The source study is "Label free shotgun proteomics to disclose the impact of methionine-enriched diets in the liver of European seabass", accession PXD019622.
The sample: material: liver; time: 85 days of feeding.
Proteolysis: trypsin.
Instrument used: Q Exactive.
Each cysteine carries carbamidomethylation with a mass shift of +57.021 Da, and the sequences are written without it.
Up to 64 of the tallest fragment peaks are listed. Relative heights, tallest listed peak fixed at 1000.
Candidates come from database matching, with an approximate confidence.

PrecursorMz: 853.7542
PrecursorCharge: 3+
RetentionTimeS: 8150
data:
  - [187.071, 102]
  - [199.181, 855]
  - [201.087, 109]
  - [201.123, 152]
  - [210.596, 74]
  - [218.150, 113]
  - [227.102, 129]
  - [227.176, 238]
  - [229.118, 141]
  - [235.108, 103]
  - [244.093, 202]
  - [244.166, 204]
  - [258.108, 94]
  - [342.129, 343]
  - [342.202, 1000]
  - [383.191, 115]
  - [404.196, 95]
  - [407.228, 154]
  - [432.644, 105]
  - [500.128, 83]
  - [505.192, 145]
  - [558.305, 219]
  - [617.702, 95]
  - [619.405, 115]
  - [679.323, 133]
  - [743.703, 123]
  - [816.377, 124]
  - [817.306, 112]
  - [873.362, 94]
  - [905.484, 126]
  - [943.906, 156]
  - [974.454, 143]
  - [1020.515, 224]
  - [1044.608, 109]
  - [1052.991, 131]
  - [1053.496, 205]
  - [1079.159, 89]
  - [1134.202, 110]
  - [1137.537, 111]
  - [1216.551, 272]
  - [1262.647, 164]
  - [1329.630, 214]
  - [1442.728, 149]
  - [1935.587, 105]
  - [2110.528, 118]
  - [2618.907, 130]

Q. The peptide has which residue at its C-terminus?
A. K, that is, lysine.

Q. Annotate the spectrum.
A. 342.202 [b3+], 199.181 [a2+], 342.129 [internal-PED], 1216.551 [y10+], 227.176 [b2+], 1329.630 [y11+], 1053.496 [y18++ iso1], 244.166 [y2+], 201.123 [internal-ID-CO], 1442.728 [y12+], 505.192 [internal-PEDY], 974.454 [y8+], 229.118 [internal-ID], 679.323 [y5+], 1052.991 [y18++], 227.102 [internal-PE], 816.377 [y6+], 404.196 [y3+]

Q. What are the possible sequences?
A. LIDLPEDYSALLNQASHFQCPK (99%)

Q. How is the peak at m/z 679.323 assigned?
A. m/z: 679.323 | Ion: y5+ | Description: the last 5 residues (FQCPK), charge 1+

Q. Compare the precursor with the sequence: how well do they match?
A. The computed m/z is 853.7565; the error is therefore -2.6 ppm.